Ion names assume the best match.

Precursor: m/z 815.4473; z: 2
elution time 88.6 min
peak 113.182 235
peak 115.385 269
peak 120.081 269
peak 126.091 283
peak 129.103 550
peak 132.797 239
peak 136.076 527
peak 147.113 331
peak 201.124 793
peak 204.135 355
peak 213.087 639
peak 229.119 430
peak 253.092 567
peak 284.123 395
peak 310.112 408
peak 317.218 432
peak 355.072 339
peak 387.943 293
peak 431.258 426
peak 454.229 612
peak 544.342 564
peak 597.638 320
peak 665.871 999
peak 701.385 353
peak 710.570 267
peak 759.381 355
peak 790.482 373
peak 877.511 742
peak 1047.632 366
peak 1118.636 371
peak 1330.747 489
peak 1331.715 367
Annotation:
| m/z | ion |
|---|---|
| 147.11 | y1 +K |
| 204.14 | y2 +G |
| 317.22 | y3 +L |
| 431.26 | y4 +N |
| 544.34 | y5 +L |
| 790.48 | y7 +FV |
| 877.51 | y8 +S |
| 1047.63 | y9 +K[Acetyl] |
| 1118.64 | y10 +A |
| 1330.75 | y12 +PD |
| 665.87 | y12^2 |
| 701.39 | y13^2 +A |
| 229.12 | b2 +EV |
| 129.10 | y1-18 |
| 201.12 | a2 |
| 213.09 | internal-PD |
| 284.12 | internal-APD |
| 454.23 | internal-PDAK[Acetyl] |
| 120.08 | Imm-F |
| 126.09 | Imm-K(ac)-17 |
Best match: EVAPDAK[Acetyl]SFVLNLGK
Match probability: 99%
Formula: C74H120N18O23 | Calculated monoisotopic mass: 1628.8774 Da | Bonds covered: 11 of 14 | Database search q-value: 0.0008 | Observed mass: 1628.880 Da | Specificity: one end was not made by the enzyme

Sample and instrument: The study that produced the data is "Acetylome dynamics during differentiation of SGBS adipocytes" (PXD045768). The sample originates from Homo sapiens. Recorded for this sample: strain: SGBS; material: differentiating adipocytes (cells); treatment: adipogenic differentiation; extract: acetyl-lysine immunoaffinity enriched peptides. The peptides come from proteins digested with trypsin. Recorded on Q Exactive HF.